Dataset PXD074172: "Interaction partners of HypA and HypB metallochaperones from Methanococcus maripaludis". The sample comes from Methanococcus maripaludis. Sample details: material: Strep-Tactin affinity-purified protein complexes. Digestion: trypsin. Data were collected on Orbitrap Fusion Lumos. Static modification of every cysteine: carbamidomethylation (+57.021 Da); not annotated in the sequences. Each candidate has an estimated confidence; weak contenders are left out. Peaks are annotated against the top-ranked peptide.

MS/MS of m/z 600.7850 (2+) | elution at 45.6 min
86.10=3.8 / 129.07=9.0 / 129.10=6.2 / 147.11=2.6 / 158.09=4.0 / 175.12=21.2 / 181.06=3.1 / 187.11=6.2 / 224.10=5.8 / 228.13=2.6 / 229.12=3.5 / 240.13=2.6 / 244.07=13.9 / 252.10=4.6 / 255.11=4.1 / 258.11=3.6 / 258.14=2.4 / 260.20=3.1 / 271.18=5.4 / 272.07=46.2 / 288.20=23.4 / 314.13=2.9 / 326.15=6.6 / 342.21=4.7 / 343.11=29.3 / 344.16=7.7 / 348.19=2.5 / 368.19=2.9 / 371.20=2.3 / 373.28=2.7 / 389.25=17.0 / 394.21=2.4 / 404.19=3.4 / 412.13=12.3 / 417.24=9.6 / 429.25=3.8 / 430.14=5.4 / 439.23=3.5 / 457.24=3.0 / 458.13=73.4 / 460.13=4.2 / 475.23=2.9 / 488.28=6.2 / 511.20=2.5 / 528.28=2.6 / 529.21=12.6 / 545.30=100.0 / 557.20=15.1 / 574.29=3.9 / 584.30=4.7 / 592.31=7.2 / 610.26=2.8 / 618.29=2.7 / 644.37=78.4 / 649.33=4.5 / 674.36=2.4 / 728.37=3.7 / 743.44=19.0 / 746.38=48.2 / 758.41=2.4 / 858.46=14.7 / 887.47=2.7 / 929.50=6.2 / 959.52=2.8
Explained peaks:
175.12	y1 +R
288.20	y2 +L
417.24	y3 +E
488.28	y4 +A
545.30	y5 +G
644.37	y6 +V
743.44	y7 +V
858.46	y8 +D
929.50	y9 +A
272.07	b2 +[-17.0265]-QC
343.11	b3 +A
458.13	b4 +D
557.20	b5 +V
158.09	y1-17
271.18	y2-17
528.28	y5-17
244.07	a2
430.14	a4
529.21	a5
129.07	int. GA
228.13	int. VGA
258.11	int. GAE
86.10	Imm-L/I
Peptide: [-17.0265]-QCADVVGAELR
How sure: confident
Molecular formula: C49H81N15O18S
Share of listed intensity explained: 70%
Cleavages seen: 9 of 10
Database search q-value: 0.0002
Order taken from the database: Q1-C2